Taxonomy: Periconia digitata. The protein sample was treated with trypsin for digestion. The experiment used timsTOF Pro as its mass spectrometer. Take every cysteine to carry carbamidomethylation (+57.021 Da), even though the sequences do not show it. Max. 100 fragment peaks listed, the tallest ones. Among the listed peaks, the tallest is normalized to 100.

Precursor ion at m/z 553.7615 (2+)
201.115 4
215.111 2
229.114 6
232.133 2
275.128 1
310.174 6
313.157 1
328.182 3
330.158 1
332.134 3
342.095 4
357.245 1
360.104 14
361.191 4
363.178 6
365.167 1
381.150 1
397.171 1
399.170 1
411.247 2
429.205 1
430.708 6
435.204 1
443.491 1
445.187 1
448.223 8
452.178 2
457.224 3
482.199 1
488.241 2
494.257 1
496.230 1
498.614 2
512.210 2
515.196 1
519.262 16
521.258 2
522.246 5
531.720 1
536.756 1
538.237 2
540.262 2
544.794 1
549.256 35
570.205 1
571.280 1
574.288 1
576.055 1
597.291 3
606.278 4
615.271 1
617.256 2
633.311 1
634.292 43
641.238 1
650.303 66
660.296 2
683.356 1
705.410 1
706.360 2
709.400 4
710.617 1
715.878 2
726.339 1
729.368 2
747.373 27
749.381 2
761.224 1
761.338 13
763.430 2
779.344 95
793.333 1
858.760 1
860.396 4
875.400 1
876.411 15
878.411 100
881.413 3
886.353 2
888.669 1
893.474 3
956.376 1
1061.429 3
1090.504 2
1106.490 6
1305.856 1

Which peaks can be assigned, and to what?
363.178 y3 +MGR, 549.256 y4 +W, 275.128 y4²⁺, 650.303 y5 +T, 779.344 y6 +E, 878.411 y7 +V, 229.114 b2 +EV, 328.182 b3 +V, 457.224 b4 +E, 215.111 y2-NH3, 761.338 y6-H2O, 860.396 y7-H2O, 430.708 y7-H2O²⁺, 310.174 b3-H2O, 540.262 b5-H2O, 726.339 b6-H2O

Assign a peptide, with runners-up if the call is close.
* EVVETWMGR, 99%
Apparently also in the isolation window: DDELDASWR (2+, m/z 553.74): 448.223 y3, 519.262 y4, 634.292 y5, 747.373 y6, 876.411 y7